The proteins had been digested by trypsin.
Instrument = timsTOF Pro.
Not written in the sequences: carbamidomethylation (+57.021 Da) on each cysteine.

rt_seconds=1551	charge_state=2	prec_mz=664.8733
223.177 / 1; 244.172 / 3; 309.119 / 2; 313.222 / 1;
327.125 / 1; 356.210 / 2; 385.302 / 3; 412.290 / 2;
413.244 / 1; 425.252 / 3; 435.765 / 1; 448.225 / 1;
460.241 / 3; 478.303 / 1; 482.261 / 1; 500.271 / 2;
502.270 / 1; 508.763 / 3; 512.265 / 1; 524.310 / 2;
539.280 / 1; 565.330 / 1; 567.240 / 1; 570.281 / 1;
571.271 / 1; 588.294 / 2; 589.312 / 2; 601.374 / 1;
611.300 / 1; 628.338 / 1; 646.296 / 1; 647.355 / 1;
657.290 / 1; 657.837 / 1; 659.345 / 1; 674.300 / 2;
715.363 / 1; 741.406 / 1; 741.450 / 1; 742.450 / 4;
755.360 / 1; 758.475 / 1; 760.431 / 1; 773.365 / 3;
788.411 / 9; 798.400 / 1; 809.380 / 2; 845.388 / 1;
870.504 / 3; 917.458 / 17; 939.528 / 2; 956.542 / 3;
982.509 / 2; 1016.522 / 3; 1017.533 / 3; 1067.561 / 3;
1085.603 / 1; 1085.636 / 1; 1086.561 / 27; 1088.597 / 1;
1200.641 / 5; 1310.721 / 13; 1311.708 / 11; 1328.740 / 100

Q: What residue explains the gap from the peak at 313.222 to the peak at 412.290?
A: The residue matching the gap of 99.068 is valine (V), residue mass 99.068.

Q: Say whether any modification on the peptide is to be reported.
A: The answer is no.

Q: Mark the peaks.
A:
  313.222 b3
  412.290 b4
  460.241 y4
  508.763 y9²⁺
  524.310 b5-NH3
  570.281 y5-H2O
  571.271 y5-NH3
  588.294 y5
  741.450 b7
  788.411 y7
  917.458 y8
  939.528 b9-NH3
  956.542 b9
  1016.522 y9
  1017.533 y9 13C
  1067.561 b10-H2O
  1200.641 y11
  1328.740 prec

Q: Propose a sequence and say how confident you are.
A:
- KLAVESLQSEPK, high

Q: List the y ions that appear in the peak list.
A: y4, y5, y7, y8, y9 and y11.

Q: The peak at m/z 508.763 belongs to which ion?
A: mz=508.763; ion=y9²⁺; description=the last 9 residues (VESLQSEPK), charge 2+